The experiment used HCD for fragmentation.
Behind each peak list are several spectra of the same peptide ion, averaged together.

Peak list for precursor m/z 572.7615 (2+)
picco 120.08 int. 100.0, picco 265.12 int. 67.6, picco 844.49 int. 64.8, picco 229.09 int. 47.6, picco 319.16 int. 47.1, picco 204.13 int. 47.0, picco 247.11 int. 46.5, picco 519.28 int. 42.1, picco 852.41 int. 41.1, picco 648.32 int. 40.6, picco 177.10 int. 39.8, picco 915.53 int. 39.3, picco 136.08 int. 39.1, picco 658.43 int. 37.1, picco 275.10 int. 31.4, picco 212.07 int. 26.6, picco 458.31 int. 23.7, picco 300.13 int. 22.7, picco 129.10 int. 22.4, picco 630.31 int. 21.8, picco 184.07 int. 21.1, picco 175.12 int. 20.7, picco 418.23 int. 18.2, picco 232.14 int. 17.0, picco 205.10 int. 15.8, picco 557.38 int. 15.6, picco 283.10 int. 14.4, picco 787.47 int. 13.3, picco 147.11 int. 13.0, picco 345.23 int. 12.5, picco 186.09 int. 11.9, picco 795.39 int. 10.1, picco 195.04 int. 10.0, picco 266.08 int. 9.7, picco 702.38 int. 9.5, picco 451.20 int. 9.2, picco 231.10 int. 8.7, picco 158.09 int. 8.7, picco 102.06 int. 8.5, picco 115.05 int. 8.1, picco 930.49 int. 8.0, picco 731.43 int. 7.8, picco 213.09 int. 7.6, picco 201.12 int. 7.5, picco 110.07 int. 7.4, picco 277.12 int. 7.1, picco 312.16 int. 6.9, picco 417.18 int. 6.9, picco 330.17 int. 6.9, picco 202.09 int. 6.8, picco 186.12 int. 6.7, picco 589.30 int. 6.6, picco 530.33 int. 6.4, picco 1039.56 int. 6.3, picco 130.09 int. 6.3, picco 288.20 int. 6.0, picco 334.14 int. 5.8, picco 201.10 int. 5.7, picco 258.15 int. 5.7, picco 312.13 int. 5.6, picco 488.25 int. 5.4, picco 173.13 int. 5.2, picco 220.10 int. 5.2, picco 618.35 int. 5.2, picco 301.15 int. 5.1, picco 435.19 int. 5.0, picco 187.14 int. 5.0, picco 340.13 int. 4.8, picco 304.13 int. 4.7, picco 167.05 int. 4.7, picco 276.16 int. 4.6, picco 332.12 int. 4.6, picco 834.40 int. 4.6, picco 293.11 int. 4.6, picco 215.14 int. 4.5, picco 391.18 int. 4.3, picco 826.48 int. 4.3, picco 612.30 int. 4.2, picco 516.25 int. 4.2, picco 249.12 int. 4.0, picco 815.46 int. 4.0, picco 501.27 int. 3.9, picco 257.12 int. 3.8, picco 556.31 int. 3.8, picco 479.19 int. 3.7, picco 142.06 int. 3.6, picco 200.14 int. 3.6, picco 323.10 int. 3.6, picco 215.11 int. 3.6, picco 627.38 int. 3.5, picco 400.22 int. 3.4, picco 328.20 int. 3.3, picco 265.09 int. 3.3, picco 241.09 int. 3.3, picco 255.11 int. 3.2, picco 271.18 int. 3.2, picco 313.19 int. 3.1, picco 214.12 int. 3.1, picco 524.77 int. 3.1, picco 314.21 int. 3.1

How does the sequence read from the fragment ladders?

The 2+ precursor ion, m/z 572.7615, has neutral mass 1143.508 Da.

We read the y series from the C-terminus, starting from water plus a proton (19.018):
y1 147.11: +128.09 = K
y2 204.13: +57.02 = G
y3 319.16: +115.03 = D
y4 418.23: +99.07 = V
y5 519.28: +101.05 = T
y6 648.32: +129.04 = E
y7 795.39: +147.07 = F
y8 852.41: +57.02 = G
From the end of the y ladder to the whole peptide (MH+): 292.11 = a gap consistent with E + Y

That gives [292.11 Da]GFETVDGK; these steps do not settle the rest.

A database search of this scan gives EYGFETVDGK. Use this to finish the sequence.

EY accounts for the 292.11 gap (calc. 292.106).
The whole peptide comes to 1143.508 Da, against 1143.508 measured.

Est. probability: 99%
Assignments: 120.08 = imm F, 265.12 = a(2), 319.16 = y(3), 204.13 = y(2), 519.28 = y(5), 852.41 = y(8), 648.32 = y(6), 177.10 = internal GF-28, 136.08 = imm Y, 275.10 = b(2)-18, 129.10 = y(1)-18, 630.31 = y(6)-18, 418.23 = y(4), 205.10 = internal GF, 147.11 = y(1), 795.39 = y(7), 231.10 = internal ET, 102.06 = a(1), 213.09 = internal ET-18, 201.12 = internal TV, 277.12 = internal FE, 312.16 = internal ETV-18, 330.17 = internal ETV, 186.12 = y(2)-18, 130.09 = y(1)-17, 334.14 = internal GFE, 173.13 = internal TV-28, 301.15 = y(3)-18, 435.19 = internal GFET, 332.12 = b(3)-18, 834.40 = y(8)-18, 293.11 = b(2), 249.12 = internal FE-28, 501.27 = y(5)-18, 479.19 = b(4)-18, 400.22 = y(4)-18